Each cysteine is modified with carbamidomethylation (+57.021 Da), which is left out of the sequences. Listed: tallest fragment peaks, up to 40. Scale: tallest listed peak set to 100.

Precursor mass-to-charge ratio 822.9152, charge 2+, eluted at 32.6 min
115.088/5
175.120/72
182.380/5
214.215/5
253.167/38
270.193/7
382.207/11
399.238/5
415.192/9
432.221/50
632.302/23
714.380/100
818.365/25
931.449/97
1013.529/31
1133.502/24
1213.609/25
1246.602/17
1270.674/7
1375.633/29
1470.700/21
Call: IRELSDIGEAEGAER 99%
Modified residues: none; Theoretical neutral mass: 1643.8115 Da; Bonds covered: 8 of 14; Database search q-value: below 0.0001; From protein: Aldehyde dehydrogenase family protein (NMQ05_07535, A0ACD4BA85); Location: 342-356; Observed mass: 1643.816 Da
Peak assignments:
714.38,b6+
931.45,y9+
175.12,y1+
432.22,y4+
253.17,b2-NH3+
1013.53,b9+
1375.63,y13+
1213.61,b11+
818.37,y8+
1133.50,y11+
632.30,y6+
1470.70,b14+
1246.60,y12+
382.21,b3-NH3+
415.19,y4-NH3+
270.19,b2+
399.24,b3+

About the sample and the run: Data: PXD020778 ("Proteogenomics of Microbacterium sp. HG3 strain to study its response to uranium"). Organism: Microbacterium sp. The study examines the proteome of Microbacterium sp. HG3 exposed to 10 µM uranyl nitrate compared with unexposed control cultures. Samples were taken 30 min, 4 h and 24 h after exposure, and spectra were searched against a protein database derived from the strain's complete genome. The sample: strain: HG3. Protein cleavage by trypsin. Measurements were performed with Q Exactive HF as the instrument.